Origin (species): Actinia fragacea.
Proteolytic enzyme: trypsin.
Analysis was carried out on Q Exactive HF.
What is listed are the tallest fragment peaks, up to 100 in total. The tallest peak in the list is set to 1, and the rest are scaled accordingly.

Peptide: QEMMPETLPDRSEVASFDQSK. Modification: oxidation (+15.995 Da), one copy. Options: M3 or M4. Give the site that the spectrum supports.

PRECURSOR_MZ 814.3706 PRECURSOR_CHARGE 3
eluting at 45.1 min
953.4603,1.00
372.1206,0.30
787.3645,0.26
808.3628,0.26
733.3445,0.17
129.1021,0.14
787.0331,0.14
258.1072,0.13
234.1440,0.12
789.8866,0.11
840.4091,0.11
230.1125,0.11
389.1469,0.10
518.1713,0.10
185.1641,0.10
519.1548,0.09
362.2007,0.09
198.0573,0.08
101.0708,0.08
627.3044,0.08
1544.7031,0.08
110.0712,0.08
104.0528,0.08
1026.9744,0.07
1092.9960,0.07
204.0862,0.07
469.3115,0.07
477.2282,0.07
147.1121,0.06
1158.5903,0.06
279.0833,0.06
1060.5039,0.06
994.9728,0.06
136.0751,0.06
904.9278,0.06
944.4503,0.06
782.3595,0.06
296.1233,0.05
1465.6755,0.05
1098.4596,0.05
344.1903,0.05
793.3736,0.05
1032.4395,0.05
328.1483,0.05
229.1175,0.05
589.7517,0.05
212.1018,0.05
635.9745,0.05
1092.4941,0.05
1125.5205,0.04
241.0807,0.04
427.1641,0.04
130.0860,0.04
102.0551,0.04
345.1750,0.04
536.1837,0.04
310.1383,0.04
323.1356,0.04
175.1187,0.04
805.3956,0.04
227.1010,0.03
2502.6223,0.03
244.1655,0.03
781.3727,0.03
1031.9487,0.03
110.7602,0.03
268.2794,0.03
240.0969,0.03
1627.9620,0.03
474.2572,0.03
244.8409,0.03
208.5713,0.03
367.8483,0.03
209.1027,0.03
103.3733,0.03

The modification is on M4: QEMM(+15.99)PETLPDRSEVASFDQSK. Agreement with b3 at 389.1469 and y18 2+ at 1026.9744 is found for M4 but not for M3.

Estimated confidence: 0.99
Explained peaks:
101.0708  a1
102.0551  Imm-E
104.0528  Imm-M
129.1021  y1-H2O
130.0860  y1-NH3
147.1121  y1
227.1010  internal PE
229.1175  internal EV
230.1125  a2
234.1440  y2
240.0969  b2-H2O
241.0807  b2-NH3
258.1072  b2
279.0833  internal MM(+15.99)
310.1383  internal PET-H2O
328.1483  internal PET
344.1903  y3-H2O
345.1750  y3-NH3
362.2007  y3
372.1206  b3-NH3
389.1469  b3
477.2282  y4
518.1713  b4-H2O
519.1548  b4-NH3
536.1837  b4
627.3044  y11 2+
733.3445  y13 2+
781.3727  y14-NH3 2+
782.3595  y7
789.8866  y14 2+
808.3628  p-H2O 3+
840.4091  y15 2+
904.9278  y16 2+
944.4503  y17-H2O 2+
953.4603  y17 2+
994.9728  y18-CH4SO 2+
1026.9744  y18 2+
1092.4941  y19 2+
1092.9960  y19 2+ isotope
1465.6755  y13